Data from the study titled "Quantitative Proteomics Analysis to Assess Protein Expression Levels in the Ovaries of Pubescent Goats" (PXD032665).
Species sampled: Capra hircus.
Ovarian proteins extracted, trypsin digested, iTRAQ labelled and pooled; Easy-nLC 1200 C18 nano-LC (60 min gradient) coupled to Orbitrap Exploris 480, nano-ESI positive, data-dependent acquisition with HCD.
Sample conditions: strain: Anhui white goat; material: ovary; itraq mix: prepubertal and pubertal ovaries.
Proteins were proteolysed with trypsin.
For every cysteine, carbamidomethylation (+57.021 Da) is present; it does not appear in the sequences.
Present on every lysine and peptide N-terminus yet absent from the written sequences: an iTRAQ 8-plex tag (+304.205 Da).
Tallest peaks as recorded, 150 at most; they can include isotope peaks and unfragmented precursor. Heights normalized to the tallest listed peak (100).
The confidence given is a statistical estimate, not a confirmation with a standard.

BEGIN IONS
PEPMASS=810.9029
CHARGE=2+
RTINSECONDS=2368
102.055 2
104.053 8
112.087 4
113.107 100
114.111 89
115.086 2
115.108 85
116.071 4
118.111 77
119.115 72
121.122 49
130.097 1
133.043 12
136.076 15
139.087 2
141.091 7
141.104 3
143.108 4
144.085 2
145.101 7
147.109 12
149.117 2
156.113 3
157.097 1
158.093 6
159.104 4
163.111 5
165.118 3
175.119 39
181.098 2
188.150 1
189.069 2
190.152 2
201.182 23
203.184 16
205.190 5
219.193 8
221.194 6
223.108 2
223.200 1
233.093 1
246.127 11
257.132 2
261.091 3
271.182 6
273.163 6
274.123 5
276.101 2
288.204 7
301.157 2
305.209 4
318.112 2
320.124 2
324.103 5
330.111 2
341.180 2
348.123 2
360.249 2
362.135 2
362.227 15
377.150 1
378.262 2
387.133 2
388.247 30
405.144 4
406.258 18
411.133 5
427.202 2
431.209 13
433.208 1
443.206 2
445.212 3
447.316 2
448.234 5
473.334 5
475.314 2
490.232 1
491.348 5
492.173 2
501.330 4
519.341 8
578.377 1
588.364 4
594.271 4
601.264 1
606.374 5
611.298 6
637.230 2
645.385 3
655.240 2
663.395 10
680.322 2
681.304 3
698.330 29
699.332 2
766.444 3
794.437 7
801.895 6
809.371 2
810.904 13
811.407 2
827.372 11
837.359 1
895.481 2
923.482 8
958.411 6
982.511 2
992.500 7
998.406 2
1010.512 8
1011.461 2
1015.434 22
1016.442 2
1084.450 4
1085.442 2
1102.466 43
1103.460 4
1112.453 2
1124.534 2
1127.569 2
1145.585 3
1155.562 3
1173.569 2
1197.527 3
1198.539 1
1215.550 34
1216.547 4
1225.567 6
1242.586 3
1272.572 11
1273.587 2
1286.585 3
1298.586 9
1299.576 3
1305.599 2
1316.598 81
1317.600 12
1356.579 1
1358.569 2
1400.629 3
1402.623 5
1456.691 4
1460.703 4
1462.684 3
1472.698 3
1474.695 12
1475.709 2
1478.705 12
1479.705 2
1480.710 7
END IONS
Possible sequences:
* TLSGMESYCIR (99%)
PTMs: only the fixed ones
Elemental formula: C61[13C]7H113N18[15N]O22S2
Share of listed intensity explained: 68%
Cleavages seen: 10 of 10
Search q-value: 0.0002
Neutral mass: 1619.791 Da
Order not fixed by the main ion series: none
Ions assigned: 175.119: y(1) | 288.204: y(2) | 448.234: y(3) | 611.298: y(4) | 698.330: y(5) | 827.372: y(6) | 958.411: y(7) | 1015.434: y(8) | 1102.466: y(9) | 1215.550: y(10) | 406.258: b(1) | 519.341: b(2) | 606.374: b(3) | 663.395: b(4) | 794.437: b(5) | 923.482: b(6) | 1010.512: b(7) | 1173.569: b(8) | 158.093: y(1)-17 | 431.209: y(3)-17 | 594.271: y(4)-17 | 680.322: y(5)-18 | 681.304: y(5)-17 | 998.406: y(8)-17 | 1084.450: y(9)-18 | 501.330: b(2)-18 | 588.364: b(3)-18 | 645.385: b(4)-18 | 992.500: b(7)-18 | 1155.562: b(8)-18 | 378.262: a(1) | 491.348: a(2) | 578.377: a(3) | 766.444: a(5) | 895.481: a(6) | 1145.585: a(8) | 801.895: p-18(2+) | 810.904: p(2+) | 189.069: GM internal | 233.093: ME-28 internal | 246.127: CI-28 internal | 261.091: ME internal | 274.123: CI internal | 276.101: SGM internal | 318.112: GME internal | 324.103: YC internal | 330.111: MES-18 internal | 348.123: MES internal | 405.144: SGME internal | 411.133: SYC internal | 102.055: imm(E) | 104.053: imm(M) | 112.087: imm(R-17) | 133.043: imm(C(cam)) | 136.076: imm(Y) | 113.107: tag reporter | 114.111: tag reporter | 115.108: tag reporter | 118.111: tag reporter | 119.115: tag reporter | 121.122: tag reporter | 699.332: y(5) 13C | 811.407: p(2+) 13C | 1016.442: y(8) 13C | 1103.460: y(9) 13C | 1216.547: y(10) 13C